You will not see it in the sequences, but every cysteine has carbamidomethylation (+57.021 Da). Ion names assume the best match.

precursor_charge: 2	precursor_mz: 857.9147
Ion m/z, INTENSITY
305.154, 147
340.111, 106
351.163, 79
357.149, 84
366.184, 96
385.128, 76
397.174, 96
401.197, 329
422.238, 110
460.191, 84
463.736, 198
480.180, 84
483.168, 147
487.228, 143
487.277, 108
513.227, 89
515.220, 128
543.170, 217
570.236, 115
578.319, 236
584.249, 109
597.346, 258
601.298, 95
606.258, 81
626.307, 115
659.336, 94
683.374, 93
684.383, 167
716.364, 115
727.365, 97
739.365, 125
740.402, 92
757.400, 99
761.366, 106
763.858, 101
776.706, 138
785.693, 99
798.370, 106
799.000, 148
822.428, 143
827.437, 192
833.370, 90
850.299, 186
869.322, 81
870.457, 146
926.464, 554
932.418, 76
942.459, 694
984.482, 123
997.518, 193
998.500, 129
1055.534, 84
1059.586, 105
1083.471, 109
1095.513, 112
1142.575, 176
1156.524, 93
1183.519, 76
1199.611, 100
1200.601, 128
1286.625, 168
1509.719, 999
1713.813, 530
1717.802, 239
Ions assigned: 683.37: y(6); 740.40: y(7); 827.44: y(8); 942.46: y(9); 1055.53: y(10); 1142.58: y(11); 1199.61: y(12); 1286.63: y(13)
Likeliest peptide: EEGLSGSIDSGSPPVQR
Posterior probability: 99%
Mods: none; Monoisotopic mass: 1713.8170 Da; Mass error: -1.2 ppm; Cleavages seen: 8 of 16; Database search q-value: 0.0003; Protein: A disintegrin and metallopeptidase domain 6B (Adam6b, Q6IMH7); Species: Mus musculus

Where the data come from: The sample was prepared from Mus musculus. Experimental condition: material: sperm from caudal epididymis; time: 8 weeks old; multiplexed genotypes: Tmem232 knockout and wild type. Protein cleavage by trypsin. Acquisition instrument: timsTOF Pro. Multiply charged fragments may be listed at their singly charged m/z, since the data were charge-deconvoluted.